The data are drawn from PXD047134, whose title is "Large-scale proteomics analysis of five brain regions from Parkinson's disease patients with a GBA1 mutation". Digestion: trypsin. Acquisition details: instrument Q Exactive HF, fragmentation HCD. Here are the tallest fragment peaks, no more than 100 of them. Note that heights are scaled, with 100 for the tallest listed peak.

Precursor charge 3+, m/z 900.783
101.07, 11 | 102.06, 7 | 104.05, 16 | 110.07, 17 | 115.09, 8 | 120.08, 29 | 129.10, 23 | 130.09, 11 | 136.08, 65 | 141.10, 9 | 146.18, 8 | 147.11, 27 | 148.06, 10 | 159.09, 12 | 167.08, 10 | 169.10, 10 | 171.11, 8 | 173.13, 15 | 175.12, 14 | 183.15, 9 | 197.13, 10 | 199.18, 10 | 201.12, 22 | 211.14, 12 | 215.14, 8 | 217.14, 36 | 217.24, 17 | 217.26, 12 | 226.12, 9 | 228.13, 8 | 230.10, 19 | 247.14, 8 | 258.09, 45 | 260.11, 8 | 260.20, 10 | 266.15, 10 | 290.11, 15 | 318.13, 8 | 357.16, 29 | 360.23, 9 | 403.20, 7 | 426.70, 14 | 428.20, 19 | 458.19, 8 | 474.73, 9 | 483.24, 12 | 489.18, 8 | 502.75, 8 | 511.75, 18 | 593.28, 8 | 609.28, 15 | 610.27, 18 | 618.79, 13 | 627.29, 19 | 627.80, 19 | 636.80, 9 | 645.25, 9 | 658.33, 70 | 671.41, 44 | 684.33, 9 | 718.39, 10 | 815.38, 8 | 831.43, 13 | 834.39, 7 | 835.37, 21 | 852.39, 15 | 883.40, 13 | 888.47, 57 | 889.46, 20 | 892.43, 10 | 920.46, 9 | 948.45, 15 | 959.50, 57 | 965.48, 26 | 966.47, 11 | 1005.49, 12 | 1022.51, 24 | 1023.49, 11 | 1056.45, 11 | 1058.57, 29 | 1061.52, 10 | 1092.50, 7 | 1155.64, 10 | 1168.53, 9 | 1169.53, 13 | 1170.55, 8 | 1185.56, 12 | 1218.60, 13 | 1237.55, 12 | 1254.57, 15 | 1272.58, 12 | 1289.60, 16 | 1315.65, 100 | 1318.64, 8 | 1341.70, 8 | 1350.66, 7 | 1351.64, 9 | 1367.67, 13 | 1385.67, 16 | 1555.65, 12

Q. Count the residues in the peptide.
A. The peptide is 24 residues long.

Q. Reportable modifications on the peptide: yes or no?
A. Yes, it bears carbamidomethylation on C14 and carbamidomethylation on C18.

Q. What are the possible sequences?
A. QFVHDPQLGYSLPC(+57.02)VAGC(+57.02)PNSLIK
How sure: near certain, 99%
Not ruled out: n/a

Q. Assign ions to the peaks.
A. 101.07 [a1]; 110.07 [immonium H]; 120.08 [immonium F]; 129.10 [y1-H2O]; 130.09 [y1-NH3]; 136.08 [immonium Y]; 147.11 [y1]; 171.11 [internal LG]; 173.13 [internal SL-CO]; 183.15 [internal LP-CO]; 201.12 [internal SL]; 211.14 [internal LP]; 226.12 [internal PQ]; 228.13 [internal VAG]; 230.10 [internal PC(+57.02)-CO]; 247.14 [internal FV]; 258.09 [internal PC(+57.02)]; 260.11 [internal C(+57.02)V]; 260.20 [y2]; 357.16 [internal PC(+57.02)V]; 426.70 [b7++]; 428.20 [internal PC(+57.02)VA]; 474.73 [b8-NH3++]; 483.24 [b8++]; 502.75 [b9-H2O++]; 511.75 [b9++]; 593.28 [b10++]; 609.28 [b5-H2O]; 610.27 [b5-NH3]; 627.29 [b5]; 627.80 [b11-H2O++]; 636.80 [b11++]; 658.33 [y12++]; 671.41 [y6]; 831.43 [y7]; 834.39 [b7-H2O]; 835.37 [b7-NH3]; 852.39 [b7]; 888.47 [y8]; 948.45 [b8-NH3]; 959.50 [y9]; 965.48 [b8]; 1005.49 [b9-NH3]; 1022.51 [b9]; 1058.57 [y10]; 1168.53 [b10-NH3]; 1169.53 [b10-NH3 iso1]; 1185.56 [b10]; 1218.60 [y11]; 1254.57 [b11-H2O]; 1272.58 [b11]; 1315.65 [y12]; 1350.66 [p++]; 1367.67 [b12-H2O]; 1385.67 [b12]

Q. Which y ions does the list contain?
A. y1, y2, y6, y7, y8, y9, y10, y11 and y12.